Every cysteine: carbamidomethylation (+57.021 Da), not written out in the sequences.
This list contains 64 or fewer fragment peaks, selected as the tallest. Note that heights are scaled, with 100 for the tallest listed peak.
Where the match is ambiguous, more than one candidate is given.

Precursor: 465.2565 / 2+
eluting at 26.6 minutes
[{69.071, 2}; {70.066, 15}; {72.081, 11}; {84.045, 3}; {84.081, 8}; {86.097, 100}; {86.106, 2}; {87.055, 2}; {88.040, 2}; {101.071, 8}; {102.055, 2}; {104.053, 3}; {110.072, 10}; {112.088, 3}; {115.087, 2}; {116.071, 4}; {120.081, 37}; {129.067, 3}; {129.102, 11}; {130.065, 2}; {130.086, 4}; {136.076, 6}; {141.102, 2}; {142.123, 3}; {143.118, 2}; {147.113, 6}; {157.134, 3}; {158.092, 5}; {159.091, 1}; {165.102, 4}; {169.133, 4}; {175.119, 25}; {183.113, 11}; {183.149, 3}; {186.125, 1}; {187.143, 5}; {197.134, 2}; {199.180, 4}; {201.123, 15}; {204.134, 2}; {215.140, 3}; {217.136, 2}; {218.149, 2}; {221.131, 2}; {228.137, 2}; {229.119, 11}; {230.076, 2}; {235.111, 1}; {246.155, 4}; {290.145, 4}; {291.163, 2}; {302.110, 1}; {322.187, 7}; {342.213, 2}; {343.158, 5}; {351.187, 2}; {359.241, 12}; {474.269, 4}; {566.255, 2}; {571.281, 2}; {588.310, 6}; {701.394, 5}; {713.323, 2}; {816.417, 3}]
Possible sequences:
#1 LDLNDLAR 0.99
Mods: none; Formula: C39H68N12O14; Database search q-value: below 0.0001; Taxon: Mus musculus; Neutral mass: 928.498 Da; Order not shown by the fragments: none
Peaks accounted for:
- 175.12: y1+
- 246.16: y2+
- 359.24: y3+
- 474.27: y4+
- 588.31: y5+
- 701.39: y6+
- 816.42: y7+
- 229.12: b2+
- 571.28: b5+
- 158.09: y1-NH3+
- 342.21: y3-NH3+
- 201.12: a2+
- 228.14: internal LN
- 230.08: internal ND
- 86.10: Imm-L/I
- 87.06: Imm-N
- 88.04: Imm-D
- 112.09: Imm-R-NH3

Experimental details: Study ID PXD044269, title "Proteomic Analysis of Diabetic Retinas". Sample from Mus musculus. Experimental condition: strain: C57BL/6J; material: retina; extract: global proteome (no glycan enrichment). Digestion protease: trypsin. These are HCD spectra acquired on LTQ Orbitrap Velos.